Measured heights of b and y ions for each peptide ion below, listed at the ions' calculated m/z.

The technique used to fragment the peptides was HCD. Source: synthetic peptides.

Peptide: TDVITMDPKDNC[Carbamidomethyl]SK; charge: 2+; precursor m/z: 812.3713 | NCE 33
m=147.113 h=10 "y1"
m=217.082 h=5 "b2"
m=234.145 h=3 "y2"
m=316.150 h=100 "b3"
m=429.234 h=15 "b4"
m=598.258 h=7 "y10++"
m=1195.508 h=91 "y10"
m=1308.592 h=31 "y11"

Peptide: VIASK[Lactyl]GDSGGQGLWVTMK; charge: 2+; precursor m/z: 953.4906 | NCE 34
m=147.113 h=42 "y1"
m=213.160 h=100 "b2"
m=278.153 h=27 "y2"
m=284.197 h=28 "b3"
m=371.229 h=10 "b4"
m=379.201 h=100 "y3"
m=478.269 h=44 "y4"
m=571.345 h=8 "b5"
m=664.349 h=62 "y5"
m=768.380 h=8 "y14++"
m=777.433 h=17 "y6"
m=834.454 h=43 "y7"
m=1019.534 h=15 "y9"
m=1076.556 h=37 "y10"
m=1163.588 h=32 "y11"
m=1278.615 h=22 "y12"
m=1335.636 h=92 "y13"
m=1535.752 h=10 "y14"
m=1622.784 h=15 "y15"

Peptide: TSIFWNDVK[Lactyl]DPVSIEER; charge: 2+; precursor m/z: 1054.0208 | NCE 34
m=175.119 h=12 "y1"
m=189.087 h=6 "b2"
m=302.171 h=12 "b3"
m=304.162 h=12 "y2"
m=433.204 h=13 "y3"
m=449.239 h=4 "b4"
m=546.288 h=6 "y4"
m=633.320 h=20 "y5"
m=635.319 h=4 "b5"
m=732.389 h=2 "y6"
m=749.362 h=1 "b6"
m=829.441 h=100 "y7"
m=864.389 h=2 "b7"
m=944.468 h=26 "y8"
m=963.457 h=2 "b8"
m=1144.584 h=31 "y9"
m=1163.573 h=1 "b9"
m=1243.653 h=16 "y10"
m=1358.680 h=17 "y11"
m=1472.723 h=22 "y12"
m=1474.721 h=6 "b12"
m=1658.802 h=10 "y13"
m=1805.870 h=4 "y14"

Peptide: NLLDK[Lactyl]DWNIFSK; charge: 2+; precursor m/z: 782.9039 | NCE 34
m=147.113 h=46 "y1"
m=228.134 h=100 "b2"
m=234.145 h=34 "y2"
m=341.218 h=43 "b3"
m=381.213 h=47 "y3"
m=608.340 h=12 "y5"
m=794.420 h=26 "y6"
m=909.446 h=16 "y7"

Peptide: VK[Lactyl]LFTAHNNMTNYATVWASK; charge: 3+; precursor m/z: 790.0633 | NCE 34
m=147.113 h=17 "y1"
m=234.145 h=29 "y2"
m=300.192 h=100 "b2"
m=305.182 h=29 "y3"
m=413.276 h=21 "b3"
m=435.248 h=15 "b7++"
m=491.261 h=56 "y4"
m=492.269 h=20 "b8++"
m=549.291 h=11 "b9++"
m=590.330 h=14 "y5"
m=636.308 h=4 "y11++"
m=691.377 h=30 "y6"
m=722.356 h=7 "b12++"
m=762.414 h=24 "y7"
m=818.880 h=13 "y14++"
m=904.923 h=3 "y16++"
m=925.478 h=13 "y8"
m=978.457 h=14 "y17++"
m=1034.999 h=15 "y18++"
m=1039.521 h=10 "y9"
m=1097.574 h=7 "b9"
m=1135.057 h=4 "y19++"
m=1140.568 h=19 "y10"
m=1228.614 h=4 "b10"
m=1271.609 h=7 "y11"
m=1329.662 h=4 "b11"
m=1385.652 h=6 "y12"
m=1443.705 h=4 "b12"
m=1499.695 h=10 "y13"

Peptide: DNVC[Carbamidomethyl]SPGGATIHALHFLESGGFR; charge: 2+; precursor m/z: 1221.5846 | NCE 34
m=175.119 h=49 "y1"
m=230.077 h=100 "b2"
m=329.146 h=30 "b3"
m=436.230 h=9 "y4"
m=523.262 h=37 "y5"
m=652.305 h=13 "y6"
m=765.389 h=12 "y7"
m=912.457 h=35 "y8"
m=1049.516 h=33 "y9"
m=1162.600 h=27 "y10"
m=1233.637 h=24 "y11"
m=1370.696 h=35 "y12"
m=1866.961 h=11 "y18"
m=1919.907 h=14 "b18"

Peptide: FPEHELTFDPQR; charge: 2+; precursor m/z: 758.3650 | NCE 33
m=175.119 h=67 "y1"
m=245.128 h=8 "b2"
m=374.171 h=4 "b3"
m=400.230 h=100 "y3"
m=511.230 h=4 "b4"
m=571.783 h=4 "y9++"
m=640.273 h=5 "b5"
m=662.326 h=4 "y5"
m=684.831 h=3 "y11++"
m=753.357 h=3 "b6"
m=763.373 h=13 "y6"
m=876.457 h=12 "y7"
m=1001.473 h=5 "b8"
m=1005.500 h=7 "y8"
m=1116.500 h=5 "b9"
m=1142.559 h=6 "y9"

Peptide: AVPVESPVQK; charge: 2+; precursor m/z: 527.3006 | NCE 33
m=147.113 h=27 "y1"
m=171.113 h=12 "b2"
m=268.166 h=2 "b3"
m=275.171 h=17 "y2"
m=367.234 h=1 "b4"
m=374.240 h=2 "y3"
m=393.721 h=1 "y7++"
m=442.248 h=100 "y8++"
m=471.293 h=26 "y4"
m=491.782 h=1 "y9++"
m=496.277 h=1 "b5"
m=558.325 h=29 "y5"
m=687.367 h=89 "y6"
m=786.436 h=45 "y7"
m=883.488 h=37 "y8"
m=907.488 h=3 "b9"